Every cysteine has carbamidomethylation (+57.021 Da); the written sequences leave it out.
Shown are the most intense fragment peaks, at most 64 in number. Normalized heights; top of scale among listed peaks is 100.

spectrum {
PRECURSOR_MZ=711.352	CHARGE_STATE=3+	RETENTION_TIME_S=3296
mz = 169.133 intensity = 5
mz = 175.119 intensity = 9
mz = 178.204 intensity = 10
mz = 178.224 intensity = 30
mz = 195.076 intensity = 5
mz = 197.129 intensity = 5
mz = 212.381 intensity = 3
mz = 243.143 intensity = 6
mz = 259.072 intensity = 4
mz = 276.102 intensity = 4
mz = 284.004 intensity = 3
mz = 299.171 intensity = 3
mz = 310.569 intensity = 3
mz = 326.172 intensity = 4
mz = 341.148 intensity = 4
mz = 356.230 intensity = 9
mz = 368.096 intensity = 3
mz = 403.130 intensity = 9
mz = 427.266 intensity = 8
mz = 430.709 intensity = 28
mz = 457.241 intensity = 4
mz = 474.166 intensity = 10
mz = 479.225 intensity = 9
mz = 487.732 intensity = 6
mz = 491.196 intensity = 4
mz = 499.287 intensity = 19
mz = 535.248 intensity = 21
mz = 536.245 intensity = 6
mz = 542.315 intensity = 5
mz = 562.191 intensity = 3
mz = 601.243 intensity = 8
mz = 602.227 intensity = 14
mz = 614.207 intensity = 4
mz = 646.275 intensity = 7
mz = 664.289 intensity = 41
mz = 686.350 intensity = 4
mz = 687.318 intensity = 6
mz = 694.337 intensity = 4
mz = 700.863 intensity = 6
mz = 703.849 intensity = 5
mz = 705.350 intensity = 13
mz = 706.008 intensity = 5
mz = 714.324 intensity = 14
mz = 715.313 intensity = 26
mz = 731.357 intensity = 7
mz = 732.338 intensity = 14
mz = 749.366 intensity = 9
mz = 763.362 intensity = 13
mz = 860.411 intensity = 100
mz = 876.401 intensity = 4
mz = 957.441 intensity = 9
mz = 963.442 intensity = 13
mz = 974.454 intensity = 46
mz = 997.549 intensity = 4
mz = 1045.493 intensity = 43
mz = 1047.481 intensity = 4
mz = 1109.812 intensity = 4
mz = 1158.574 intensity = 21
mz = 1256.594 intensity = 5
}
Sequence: QM(+15.99)SGAQIK(+114.04)IANPVEGSTDR
Est. probability: 0.99
PTMs: oxidation on M2 and a diglycine remnant of ubiquitin on K8; Elemental formula: C86H146N28O33S; Share of listed intensity explained: 64%; Bonds covered: 10 of 18; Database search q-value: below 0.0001; Source protein: Poly(rC)-binding protein 2 (PCBP2, Q15366); Residues: 315-333; Organism: Homo sapiens; Order not fixed by the main ion series: Q1-M2, S3-A5, Q6-I7, A10-N11, G15-D18
Matched peaks: 860.41: y8, 1045.49: y10, 664.29: y6, 430.71: y8^2, 715.31: b7-NH3, 535.25: y5, 732.34: b7, 602.23: b6-NH3, 714.32: b7-H2O, 705.35: parent-H2O^3, 763.36: y7, 474.17: b5-NH3, 403.13: b4-NH3, 479.23: b8-NH3^2, 175.12: y1, 957.44: b8-NH3, 356.23: IK(+114.04) internal, 601.24: b6-H2O, 427.27: K(+114.04)IA internal, 646.28: y6-H2O, 700.86: y12^2, 487.73: b8^2, 169.13: PV-CO internal, 197.13: PV internal, 491.20: b5, 276.10: b2, 326.17: PVE internal, 259.07: b2-NH3, 299.17: IAN internal

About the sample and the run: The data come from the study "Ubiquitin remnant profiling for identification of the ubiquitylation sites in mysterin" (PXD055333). The sample was sourced from Homo sapiens. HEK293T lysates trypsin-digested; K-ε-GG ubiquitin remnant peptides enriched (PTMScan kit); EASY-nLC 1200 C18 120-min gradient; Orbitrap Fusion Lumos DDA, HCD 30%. Experimental condition: strain: HEK293T; material: cells; genotype: mysterin wild type overexpression; extract: K-ε-GG ubiquitin remnant peptide enrichment. Digestion of the proteins employed trypsin. MS2 spectra: HCD, acquired on Orbitrap Fusion Lumos.